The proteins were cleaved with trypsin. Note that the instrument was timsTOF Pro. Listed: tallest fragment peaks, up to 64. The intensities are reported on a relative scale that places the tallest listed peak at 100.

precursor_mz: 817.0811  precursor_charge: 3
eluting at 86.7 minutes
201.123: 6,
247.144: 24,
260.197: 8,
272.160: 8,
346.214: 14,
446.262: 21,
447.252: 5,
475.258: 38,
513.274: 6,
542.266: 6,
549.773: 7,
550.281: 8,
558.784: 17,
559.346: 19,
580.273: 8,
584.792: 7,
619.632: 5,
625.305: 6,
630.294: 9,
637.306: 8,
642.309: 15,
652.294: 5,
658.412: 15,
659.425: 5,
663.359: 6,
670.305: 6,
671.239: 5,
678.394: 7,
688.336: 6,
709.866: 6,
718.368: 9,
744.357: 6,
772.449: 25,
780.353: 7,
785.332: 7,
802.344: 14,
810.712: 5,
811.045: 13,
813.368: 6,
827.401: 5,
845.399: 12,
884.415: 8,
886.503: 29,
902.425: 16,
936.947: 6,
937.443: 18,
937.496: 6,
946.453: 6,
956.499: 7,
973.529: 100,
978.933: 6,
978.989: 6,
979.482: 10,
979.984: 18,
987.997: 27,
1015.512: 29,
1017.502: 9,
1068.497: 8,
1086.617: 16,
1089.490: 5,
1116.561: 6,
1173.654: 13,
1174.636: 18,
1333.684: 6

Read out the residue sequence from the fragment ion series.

Since the precursor at m/z 817.0811 has charge 3+, its neutral mass is 2448.221 Da.

Take water plus a proton (19.018) as the start and read the y series from the C-terminus:
y2 260.197: +241.179 = a gap, perhaps K + L/I
y? 446.262: +186.065 = a gap, perhaps W, or A + D, or E + G
y? 559.346: +113.084 = L/I
y? 658.412: +99.066 = V
y? 772.449: +114.037 = N
y? 886.503: +114.054 = N
y? 973.529: +87.026 = S
y? 1086.617: +113.088 = L/I
y? 1173.654: +87.037 = S
y? 1333.684: +160.030 = C(+57.02)
From the final y ion to the whole peptide (MH+): 1115.54 = an unread stretch

With a proton (1.007) as the starting point, the b ladder from the N-terminus reads:
b2 247.144: +246.137 = a gap, perhaps F + V
b3 346.214: +99.070 = V
b4 475.258: +129.044 = E
b? 744.357: +269.099 = an unread stretch
b? 845.399: +101.042 = T
b? 902.425: +57.026 = G
b? 1015.512: +113.087 = L/I
b? 1116.561: +101.049 = T

Result: <246.137>VE<269.099>TGLTC[+57.0215]SLSNNVL<186.065><241.179>, incomplete where a mass is shown. L stands for leucine or isoleucine, which have the same mass.

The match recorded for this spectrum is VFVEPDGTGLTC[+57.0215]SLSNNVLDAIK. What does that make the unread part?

246.137 = VF (calculated 246.137)
269.099 = PDG (calculated 269.101)
186.065 = DA (calculated 186.064)
241.179 = IK (calculated 241.179)
Calculated mass 2448.221 Da; observed 2448.221 Da.

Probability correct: 99%
Fragment matches: 201.123: int SL, 247.144: b2+, 260.197: y2+, 272.160: int TGL, 346.214: b3+, 446.262: y4+, 475.258: b4+, 559.346: y5+, 658.412: y6+, 744.357: b7+, 772.449: y7+, 827.401: b8-H2O+, 845.399: b8+, 884.415: b9-H2O+, 886.503: y8+, 902.425: b9+, 956.499: y9-NH3+, 973.529: y9+, 978.989: y19-H2O++, 979.482: y19-NH3++, 979.984: y19-NH3++ 13C, 987.997: y19++, 1015.512: b10+, 1086.617: y10+, 1116.561: b11+, 1173.654: y11+, 1333.684: y12+